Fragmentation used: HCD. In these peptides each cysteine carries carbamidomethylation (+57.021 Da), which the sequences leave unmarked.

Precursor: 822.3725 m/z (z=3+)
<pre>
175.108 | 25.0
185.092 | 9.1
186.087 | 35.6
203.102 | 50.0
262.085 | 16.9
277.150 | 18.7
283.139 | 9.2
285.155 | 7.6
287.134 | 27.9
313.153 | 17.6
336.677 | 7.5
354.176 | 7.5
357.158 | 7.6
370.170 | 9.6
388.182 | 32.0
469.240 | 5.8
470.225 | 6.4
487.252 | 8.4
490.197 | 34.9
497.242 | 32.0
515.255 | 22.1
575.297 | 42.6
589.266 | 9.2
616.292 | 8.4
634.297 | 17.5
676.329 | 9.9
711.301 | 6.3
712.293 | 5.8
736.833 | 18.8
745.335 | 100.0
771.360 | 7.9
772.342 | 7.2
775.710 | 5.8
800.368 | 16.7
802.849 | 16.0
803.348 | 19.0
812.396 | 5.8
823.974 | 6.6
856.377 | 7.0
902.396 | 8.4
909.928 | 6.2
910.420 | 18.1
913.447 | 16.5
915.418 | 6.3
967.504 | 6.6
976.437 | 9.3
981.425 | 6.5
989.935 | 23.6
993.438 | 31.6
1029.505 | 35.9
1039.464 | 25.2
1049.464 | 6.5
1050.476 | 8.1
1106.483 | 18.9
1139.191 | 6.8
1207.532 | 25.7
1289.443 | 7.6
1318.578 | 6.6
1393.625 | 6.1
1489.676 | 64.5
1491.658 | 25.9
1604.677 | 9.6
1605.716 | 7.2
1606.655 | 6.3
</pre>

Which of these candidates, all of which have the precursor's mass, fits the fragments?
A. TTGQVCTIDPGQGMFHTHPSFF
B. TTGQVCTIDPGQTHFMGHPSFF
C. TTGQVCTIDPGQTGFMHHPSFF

Final answer: C, TTGQVCTIDPGQTGFMHHPSFF.

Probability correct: 0.99
Peak assignments: a2 175.11, b2-H2O 185.09, internal GQ 186.09, b2 203.10, internal CT 262.09, internal PGQ 283.14, internal GQV 285.16, internal TGQ 287.13, y2 313.15, b4-H2O 370.17, b4 388.18, b5-H2O 469.24, b5-NH3 470.23, b5 487.25, internal CTID 490.20, y4 497.24, y5-H2O 616.29, y5 634.30, y13-NH3 2+ 736.83, y13 2+ 745.34, y6 771.36, y14 2+ 802.85, y14 2+ iso1 803.35, y7 902.40, y16 2+ 909.93, b9 976.44, y17-NH3 2+ 981.43, y17 2+ 989.94, y18 2+ 1039.46, y8 1049.46, y8 iso1 1050.48, y9 1106.48, y10 1207.53, y11-NH3 1318.58, y13 1489.68, y14 1604.68